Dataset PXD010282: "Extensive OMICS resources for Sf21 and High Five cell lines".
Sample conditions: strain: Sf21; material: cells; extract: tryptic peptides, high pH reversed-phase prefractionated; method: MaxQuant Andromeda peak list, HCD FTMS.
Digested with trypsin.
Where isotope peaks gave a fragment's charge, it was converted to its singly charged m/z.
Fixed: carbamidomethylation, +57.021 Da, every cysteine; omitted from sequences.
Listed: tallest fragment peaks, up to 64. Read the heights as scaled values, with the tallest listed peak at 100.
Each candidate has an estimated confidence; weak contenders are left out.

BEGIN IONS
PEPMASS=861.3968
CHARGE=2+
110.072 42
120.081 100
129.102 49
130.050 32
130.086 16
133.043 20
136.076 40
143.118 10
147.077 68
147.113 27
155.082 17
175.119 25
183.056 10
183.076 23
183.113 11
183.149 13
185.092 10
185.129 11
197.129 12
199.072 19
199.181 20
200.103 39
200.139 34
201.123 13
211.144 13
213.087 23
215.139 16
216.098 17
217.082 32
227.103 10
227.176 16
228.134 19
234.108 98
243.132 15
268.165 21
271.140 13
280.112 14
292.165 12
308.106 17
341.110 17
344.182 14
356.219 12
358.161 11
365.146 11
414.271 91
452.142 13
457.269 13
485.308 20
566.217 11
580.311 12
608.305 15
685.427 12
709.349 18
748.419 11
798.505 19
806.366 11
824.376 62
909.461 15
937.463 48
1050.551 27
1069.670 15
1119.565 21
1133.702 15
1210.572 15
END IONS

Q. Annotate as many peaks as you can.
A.
147.077	y1
234.108	y2
365.146	y3
227.176	b2
608.305	b5
709.349	b6
824.376	b7
937.463	b8
1050.551	b9
1210.572	b10
130.050	y1-NH3
216.098	y2-H2O
217.082	y2-NH3
806.366	b7-H2O
199.181	a2
580.311	a5
280.112	internal-CF-CO
308.106	internal-CF
358.161	internal-IDE
110.072	imm. H
120.081	imm. F
133.043	imm. C(cam)

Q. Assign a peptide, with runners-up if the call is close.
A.
* IIDEHTDILCFMSQ (confidence 99%)

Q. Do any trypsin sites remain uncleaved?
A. No missed cleavages.

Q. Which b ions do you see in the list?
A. b2, b5, b6, b7, b8, b9 and b10.

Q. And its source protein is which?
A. Prolyl endopeptidase (LOC118272280, A0A9R0EM49, Spodoptera frugiperda), residues 745 to 758; it is shared, with other genes numbering 1.